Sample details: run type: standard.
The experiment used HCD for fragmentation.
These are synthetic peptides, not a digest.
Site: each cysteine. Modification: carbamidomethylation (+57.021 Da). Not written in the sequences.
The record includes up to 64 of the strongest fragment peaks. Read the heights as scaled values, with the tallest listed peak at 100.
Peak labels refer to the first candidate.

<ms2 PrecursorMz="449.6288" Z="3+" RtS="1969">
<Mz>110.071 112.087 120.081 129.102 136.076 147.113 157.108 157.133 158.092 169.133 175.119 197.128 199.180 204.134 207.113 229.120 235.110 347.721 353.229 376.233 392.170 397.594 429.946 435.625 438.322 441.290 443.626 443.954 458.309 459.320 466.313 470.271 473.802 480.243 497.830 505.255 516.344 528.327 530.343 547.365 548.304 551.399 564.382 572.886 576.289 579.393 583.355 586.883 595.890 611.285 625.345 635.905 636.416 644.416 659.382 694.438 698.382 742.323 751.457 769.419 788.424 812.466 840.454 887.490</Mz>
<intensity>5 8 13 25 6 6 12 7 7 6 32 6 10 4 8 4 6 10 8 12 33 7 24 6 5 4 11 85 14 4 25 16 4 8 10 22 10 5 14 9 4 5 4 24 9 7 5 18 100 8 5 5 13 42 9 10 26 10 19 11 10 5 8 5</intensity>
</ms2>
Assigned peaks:
mz,ion
175.12,y1
458.31,y4
441.29,y8(2+)
497.83,y9(2+)
547.37,y10(2+)
595.89,y11(2+)
397.59,y11(3+)
353.23,b3
466.31,b4
579.39,b5
636.42,b6
473.80,b9(2+)
530.34,b10(2+)
586.88,b11(2+)
157.11,y1-H2O
158.09,y1-NH3
694.44,y6-NH3
347.72,y6-NH3(2+)
751.46,y7-NH3
376.23,y7-NH3(2+)
438.32,a4
551.40,a5
443.63,precursor-H2O(3+)
443.95,precursor-NH3(3+)
169.13,int. PV-CO
197.13,int. PV
112.09,immonium R-NH3
Best candidate: RPVLLGPRGLLR (99%)
PTMs: none | Chemical formula: C61H111N21O13 | Monoisotopic mass: 1345.8670 Da | Error: -1.8 ppm | Explained intensity: 53% | Observed mass: 1345.865 Da
Probably co-isolated: RELALDAALGCR (3+, m/z 448.91): y3 392.17, b4 470.27, y4 505.26, y5 576.29, b5 583.36, b6 698.38, b7 769.42, b8 840.45